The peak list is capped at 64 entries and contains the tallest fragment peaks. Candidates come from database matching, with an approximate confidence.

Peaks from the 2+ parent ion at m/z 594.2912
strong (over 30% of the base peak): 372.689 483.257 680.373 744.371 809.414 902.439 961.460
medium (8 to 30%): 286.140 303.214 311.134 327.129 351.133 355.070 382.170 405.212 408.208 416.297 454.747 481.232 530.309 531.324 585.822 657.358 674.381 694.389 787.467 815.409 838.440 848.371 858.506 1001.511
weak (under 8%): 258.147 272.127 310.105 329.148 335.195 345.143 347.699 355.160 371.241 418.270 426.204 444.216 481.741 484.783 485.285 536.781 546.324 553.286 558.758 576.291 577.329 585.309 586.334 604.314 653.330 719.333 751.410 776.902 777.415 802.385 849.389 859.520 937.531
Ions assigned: y6 at 744.371; y8 at 902.439; y6 2+ at 372.689; y4-NH3 at 483.257; y6-CH4SO at 680.373; y7 at 815.409; y8-CH4SO at 838.440; b3 at 286.140; y7 2+ at 408.208; y9 at 1001.511; y7-CH4SO at 751.410; b4-H2O at 355.160; y3 at 371.241; b5-H2O at 426.204; a3 at 258.147
Putative IDs:
* GEVSAPM[Oxidation]EPVR | 0.99
Chemical formula: C49H82N14O18S
Matched intensity: 45%
Backbone bonds with an ion: 5 of 10
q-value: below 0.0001

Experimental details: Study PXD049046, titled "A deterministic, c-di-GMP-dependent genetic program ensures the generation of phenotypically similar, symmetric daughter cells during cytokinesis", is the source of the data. Species sampled: Myxococcus xanthus. Conditions of this sample: material: cells; treatment: biotin 100 µM and cephalexin 35 µg/ml; time: 4 h; medium: 1% CTT liquid medium; extract: streptavidin enrichment of biotinylated proteins, on-bead tryptic digest. The digestion used trypsin. MS instrument: Orbitrap Exploris 480 | fragmentation: HCD.